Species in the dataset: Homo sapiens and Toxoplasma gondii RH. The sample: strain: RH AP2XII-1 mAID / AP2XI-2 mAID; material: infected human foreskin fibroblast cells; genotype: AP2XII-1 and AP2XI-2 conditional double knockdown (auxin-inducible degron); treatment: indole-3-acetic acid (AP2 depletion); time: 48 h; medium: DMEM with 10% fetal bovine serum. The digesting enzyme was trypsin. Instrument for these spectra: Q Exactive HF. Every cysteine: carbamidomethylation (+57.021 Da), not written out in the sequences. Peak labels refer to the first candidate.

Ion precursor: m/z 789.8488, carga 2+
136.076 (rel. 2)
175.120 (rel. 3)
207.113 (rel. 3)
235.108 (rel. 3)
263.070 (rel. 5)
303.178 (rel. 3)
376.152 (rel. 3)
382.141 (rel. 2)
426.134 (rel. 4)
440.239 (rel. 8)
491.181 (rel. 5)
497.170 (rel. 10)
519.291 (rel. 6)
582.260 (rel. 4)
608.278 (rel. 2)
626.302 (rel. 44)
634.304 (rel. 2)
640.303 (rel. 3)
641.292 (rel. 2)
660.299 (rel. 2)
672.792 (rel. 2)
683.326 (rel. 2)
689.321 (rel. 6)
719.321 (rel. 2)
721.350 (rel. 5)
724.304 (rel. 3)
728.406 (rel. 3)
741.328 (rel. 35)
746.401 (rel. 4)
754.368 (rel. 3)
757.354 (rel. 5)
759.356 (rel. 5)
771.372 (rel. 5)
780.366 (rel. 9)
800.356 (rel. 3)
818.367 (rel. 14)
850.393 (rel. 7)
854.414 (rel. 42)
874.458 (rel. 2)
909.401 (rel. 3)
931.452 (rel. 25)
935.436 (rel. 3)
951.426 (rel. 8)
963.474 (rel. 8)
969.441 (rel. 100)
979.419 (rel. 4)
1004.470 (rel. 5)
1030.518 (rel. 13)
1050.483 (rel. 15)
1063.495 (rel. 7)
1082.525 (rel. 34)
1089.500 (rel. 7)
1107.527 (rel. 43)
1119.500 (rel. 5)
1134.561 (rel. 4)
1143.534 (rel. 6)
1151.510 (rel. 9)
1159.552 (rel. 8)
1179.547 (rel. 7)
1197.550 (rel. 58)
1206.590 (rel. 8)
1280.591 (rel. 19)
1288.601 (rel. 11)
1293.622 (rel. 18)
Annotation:
* 136.08 = Imm-Y
* 175.12 = y1
* 207.11 = a2
* 235.11 = b2
* 263.07 = int M[+15.9949]D
* 303.18 = y3
* 376.15 = int M[+15.9949]DI
* 382.14 = b3
* 426.13 = int YM[+15.9949]D
* 440.24 = y4
* 491.18 = int M[+15.9949]DID
* 497.17 = b4
* 626.30 = y6
* 672.79 = y12(2+)
* 724.30 = y7-NH3
* 741.33 = y7
* 854.41 = y8
* 951.43 = y9-H2O
* 969.44 = y9
* 1082.53 = y10
* 1179.55 = y11-H2O
* 1197.55 = y11
* 1280.59 = y12-CH4SO
Call: AYM[+15.9949]DIDIDGEHAGR
Certainty: 0.99
Elemental formula: C65H99N19O25S | Calculated mass: 1577.6780 Da | Error: +3.2 ppm | Matched intensity: 57% | Backbone bonds with an ion: 10 of 13 | Source protein: Peptidyl-prolyl cis-trans isomerase (BN1205_051860, B9PYI6) | Neutral mass: 1577.683 Da